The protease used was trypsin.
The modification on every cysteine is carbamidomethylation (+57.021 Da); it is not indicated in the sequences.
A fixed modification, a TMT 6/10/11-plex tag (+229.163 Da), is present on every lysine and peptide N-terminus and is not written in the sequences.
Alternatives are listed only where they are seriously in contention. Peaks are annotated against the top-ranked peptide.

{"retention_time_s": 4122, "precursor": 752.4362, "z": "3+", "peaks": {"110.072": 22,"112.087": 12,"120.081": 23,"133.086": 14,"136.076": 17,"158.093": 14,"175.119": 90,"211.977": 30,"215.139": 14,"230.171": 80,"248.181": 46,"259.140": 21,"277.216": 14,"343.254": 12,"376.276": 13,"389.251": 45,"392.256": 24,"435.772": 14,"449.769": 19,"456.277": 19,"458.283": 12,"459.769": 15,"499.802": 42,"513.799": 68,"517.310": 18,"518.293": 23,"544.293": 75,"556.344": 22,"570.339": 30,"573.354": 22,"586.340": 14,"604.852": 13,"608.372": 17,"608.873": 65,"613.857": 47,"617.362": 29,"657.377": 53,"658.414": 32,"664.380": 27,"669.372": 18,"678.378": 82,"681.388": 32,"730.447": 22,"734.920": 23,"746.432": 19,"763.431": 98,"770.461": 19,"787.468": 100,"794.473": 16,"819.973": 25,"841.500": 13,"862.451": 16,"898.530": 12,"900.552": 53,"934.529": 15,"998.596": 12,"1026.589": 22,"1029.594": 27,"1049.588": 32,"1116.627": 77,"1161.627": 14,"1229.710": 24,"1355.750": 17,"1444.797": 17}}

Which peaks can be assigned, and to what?
ion	m/z
immonium R-NH3	112.087
y1-NH3	158.093
y1	175.119
int. LT	215.139
cleaved tag	230.171
y2-NH3	259.140
y3	389.251
b6^2	449.769
b2-NH3	456.277
b7^2	513.799
y4	518.293
b8^2	570.339
b9-H2O^2	604.852
b9^2	613.857
y5	617.362
b10-H2O^2	669.372
b10^2	678.378
b4-NH3	681.388
y6	730.447
b11^2	734.920
prec-H2O^3	746.432
b12^2	763.431
y7	787.468
b5-NH3	794.473
b13^2	819.973
b6	898.530
y8	900.552
a7	998.596
b7	1026.589
y9	1029.594
y10	1116.627
y11	1229.710
b10	1355.750
y13	1444.797

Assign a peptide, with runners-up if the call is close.
  SRPQISQLSELGLVELTR: 99%
Probable co-eluting peptide: AGADIIAPSGM(ox)M(ox)DGFVATIR/3 at m/z 752.05, with b4 544.293, b5 657.377, b6 770.461, b7 841.500